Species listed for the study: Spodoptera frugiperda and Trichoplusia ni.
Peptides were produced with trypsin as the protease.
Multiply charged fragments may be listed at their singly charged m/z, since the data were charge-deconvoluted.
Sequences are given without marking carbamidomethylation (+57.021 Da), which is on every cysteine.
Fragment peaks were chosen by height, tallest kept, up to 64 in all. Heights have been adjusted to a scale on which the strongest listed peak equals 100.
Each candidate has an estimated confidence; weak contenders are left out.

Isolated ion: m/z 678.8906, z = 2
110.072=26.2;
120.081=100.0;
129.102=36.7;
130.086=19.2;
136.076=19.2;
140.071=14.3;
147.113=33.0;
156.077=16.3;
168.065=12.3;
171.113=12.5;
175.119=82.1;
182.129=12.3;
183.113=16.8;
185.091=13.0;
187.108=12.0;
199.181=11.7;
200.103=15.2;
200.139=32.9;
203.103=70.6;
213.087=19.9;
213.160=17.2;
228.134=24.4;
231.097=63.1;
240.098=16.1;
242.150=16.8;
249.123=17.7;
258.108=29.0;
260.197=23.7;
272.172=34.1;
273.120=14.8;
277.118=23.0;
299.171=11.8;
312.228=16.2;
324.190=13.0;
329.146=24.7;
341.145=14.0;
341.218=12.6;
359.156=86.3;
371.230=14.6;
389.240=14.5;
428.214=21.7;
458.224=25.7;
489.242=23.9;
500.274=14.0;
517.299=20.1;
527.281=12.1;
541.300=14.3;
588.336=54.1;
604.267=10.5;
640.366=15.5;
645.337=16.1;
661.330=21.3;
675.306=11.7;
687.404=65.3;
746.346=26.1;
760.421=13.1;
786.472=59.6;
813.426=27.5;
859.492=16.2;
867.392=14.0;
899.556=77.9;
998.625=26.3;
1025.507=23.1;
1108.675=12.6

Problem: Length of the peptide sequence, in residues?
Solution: Residues: 12.

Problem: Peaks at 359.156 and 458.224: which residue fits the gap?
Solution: Gap 99.068: valine (V), residue mass 99.068.

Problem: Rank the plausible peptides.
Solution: TEQVLVVAQEIK
Confidence: 99%

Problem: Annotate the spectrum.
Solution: b3 at 359.16 | y8 at 899.56 | a2 at 203.10 | y6 at 687.40 | b2 at 231.10 | y7 at 786.47 | y5 at 588.34 | y1-H2O at 129.10 | y1 at 147.11 | int(QV-CO) at 200.14 | int(EQ) at 258.11 | y9 at 998.63 | b4 at 458.22 | int(AQE) at 329.15 | int(QV) at 228.13 | y2 at 260.20 | int(VAQE) at 428.21 | y4 at 517.30 | b2-H2O at 213.09 | y1-NH3 at 130.09 | int(VL) at 213.16 | int(VLV) at 312.23 | int(EQ-H2O) at 240.10 | int(AQ) at 200.10 | y3-H2O at 371.23 | y3 at 389.24 | y4-NH3 at 500.27 | b3-H2O at 341.15 | int(QVL) at 341.22 | y10-H2O at 1108.68 | int(VA) at 171.11 | int(VAQ) at 299.17

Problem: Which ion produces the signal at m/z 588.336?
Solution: mz=588.336; ion=y5; description=the last 5 residues (AQEIK), charge 1+

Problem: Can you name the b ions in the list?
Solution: b2, b3 and b4.